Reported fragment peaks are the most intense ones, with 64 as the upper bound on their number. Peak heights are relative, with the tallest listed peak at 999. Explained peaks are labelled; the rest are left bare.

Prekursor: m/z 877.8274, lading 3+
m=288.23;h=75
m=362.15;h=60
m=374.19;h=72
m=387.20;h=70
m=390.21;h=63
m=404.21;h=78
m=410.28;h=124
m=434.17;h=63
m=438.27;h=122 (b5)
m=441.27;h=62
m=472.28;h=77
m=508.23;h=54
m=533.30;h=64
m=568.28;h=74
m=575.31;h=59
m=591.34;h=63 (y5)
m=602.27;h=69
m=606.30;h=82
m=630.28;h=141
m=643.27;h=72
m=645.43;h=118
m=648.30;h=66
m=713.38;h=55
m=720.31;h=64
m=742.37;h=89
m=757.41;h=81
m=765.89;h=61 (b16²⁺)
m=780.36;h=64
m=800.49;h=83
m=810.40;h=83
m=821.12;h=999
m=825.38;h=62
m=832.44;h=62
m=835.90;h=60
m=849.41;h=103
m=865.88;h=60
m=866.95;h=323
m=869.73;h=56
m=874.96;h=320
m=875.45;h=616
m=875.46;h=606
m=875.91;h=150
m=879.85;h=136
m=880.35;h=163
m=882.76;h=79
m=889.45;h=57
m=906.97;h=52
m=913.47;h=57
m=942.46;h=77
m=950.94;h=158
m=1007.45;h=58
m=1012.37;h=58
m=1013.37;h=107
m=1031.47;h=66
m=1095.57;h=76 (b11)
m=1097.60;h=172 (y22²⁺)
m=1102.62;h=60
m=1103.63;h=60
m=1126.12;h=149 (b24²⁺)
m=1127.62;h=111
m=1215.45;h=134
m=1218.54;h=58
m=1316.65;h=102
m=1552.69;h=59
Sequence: GLPLGPFQLGDLAGHGIGLAVGPIYAK
Confidence in the match: 55%
Neutral mass: 2630.460 Da

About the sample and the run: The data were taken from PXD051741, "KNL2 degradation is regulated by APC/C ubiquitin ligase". The material is from Arabidopsis thaliana. Recorded for this sample: extract: IgG bead affinity purification, in-gel tryptic digest. Enzymatic digestion was performed using trypsin. MS used: maXis.